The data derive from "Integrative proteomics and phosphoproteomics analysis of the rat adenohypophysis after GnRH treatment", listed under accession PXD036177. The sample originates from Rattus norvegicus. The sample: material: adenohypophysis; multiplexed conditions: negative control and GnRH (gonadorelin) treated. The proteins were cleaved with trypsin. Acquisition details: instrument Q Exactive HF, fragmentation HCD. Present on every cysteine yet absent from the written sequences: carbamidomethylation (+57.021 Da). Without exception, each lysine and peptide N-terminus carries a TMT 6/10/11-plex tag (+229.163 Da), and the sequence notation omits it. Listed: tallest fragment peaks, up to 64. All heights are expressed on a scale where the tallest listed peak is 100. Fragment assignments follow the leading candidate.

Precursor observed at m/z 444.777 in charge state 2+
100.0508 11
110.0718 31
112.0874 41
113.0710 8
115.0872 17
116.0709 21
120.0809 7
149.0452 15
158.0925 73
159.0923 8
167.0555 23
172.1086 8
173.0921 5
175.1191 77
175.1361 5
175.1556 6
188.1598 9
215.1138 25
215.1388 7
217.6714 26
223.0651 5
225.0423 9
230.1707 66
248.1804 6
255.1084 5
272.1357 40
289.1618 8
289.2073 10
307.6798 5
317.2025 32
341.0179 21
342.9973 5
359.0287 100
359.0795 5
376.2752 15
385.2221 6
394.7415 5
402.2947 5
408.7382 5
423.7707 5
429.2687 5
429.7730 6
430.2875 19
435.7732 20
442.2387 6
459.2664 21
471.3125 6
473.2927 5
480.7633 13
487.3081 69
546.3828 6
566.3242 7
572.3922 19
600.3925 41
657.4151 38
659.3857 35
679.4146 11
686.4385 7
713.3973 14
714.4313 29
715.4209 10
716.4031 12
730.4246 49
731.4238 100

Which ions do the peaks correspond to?
ion	m/z
imm(R-NH3)	112.0874
y1-NH3	158.0925
y1	175.1191
y2-NH3	215.1138
tag ion	230.1707
y3-NH3	272.1357
y3	289.1618
a1	289.2073
b1	317.2025
y4-NH3	385.2221
a2	402.2947
b2	430.2875
precursor-H2O++	435.7732
y5-NH3	442.2387
y5	459.2664
b3	487.3081
b4	600.3925
b5	657.4151
a6	686.4385
b6	714.4313

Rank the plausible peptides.
SLGLGGR
How sure: 98%

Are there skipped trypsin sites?
No, none.